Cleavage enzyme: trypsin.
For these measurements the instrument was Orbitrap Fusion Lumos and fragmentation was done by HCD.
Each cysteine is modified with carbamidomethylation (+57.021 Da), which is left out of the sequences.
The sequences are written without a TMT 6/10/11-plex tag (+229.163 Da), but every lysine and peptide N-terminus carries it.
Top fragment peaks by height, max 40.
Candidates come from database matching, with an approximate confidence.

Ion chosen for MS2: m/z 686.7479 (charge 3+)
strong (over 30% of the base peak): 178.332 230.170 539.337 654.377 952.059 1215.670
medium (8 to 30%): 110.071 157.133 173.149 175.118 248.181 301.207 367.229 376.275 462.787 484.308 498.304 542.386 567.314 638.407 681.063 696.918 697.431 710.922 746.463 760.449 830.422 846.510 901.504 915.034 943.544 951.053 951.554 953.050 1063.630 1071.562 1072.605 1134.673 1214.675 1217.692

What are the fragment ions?
y1 +K 376.275
y2 +Y 539.337
y3 +V 638.407
y7 1063.630
y8 +A 1134.673
y9++ +K 746.463
y11++ +AE 846.510
b1 +H 367.229
b3 +AE 567.314
b4++ +K 462.787
b5++ +A 498.304
b8++ +PTN 654.377
b9++ +I 710.922
b10++ +V 760.449
prec-NH3+++ 681.063
imm(H) 110.071
cleaved tag 230.170

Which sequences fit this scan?
HAEKAPTNIVYK [secure]

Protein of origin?
Replication protein A 32 kDa subunit (RPA2, P15927), residues 82 to 93.